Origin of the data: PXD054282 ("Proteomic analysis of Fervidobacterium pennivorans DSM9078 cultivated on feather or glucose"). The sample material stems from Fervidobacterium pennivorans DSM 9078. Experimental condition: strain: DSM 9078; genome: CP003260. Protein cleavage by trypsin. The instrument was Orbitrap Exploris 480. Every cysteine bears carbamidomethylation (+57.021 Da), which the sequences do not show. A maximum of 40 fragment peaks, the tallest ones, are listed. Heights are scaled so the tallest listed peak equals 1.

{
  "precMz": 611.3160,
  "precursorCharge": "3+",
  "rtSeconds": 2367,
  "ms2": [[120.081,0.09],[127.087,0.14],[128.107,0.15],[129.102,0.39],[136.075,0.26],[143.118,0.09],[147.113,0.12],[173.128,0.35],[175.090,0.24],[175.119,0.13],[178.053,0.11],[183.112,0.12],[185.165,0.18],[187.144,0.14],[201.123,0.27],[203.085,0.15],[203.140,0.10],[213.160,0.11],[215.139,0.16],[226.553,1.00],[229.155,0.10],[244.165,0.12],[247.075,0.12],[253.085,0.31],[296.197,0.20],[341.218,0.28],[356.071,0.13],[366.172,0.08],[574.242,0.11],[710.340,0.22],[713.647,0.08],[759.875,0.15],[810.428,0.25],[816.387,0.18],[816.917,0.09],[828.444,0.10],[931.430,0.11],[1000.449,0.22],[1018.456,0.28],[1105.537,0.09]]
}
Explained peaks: y1-H2O 129.102, imm Y 136.075, y1 147.113, a2 173.128, b2-H2O 183.112, b2 201.123, y2 244.165, b3-H2O 296.197, y3 341.218, y11++ 710.340, y12++ 759.875, y6-H2O 810.428, y6 828.444, y8 1105.537
Leading candidate: VTLVANENYW[Oxidation]REPPK (prob. 70%); else something else (prob. 30%)
Neutral mass: 1830.926 Da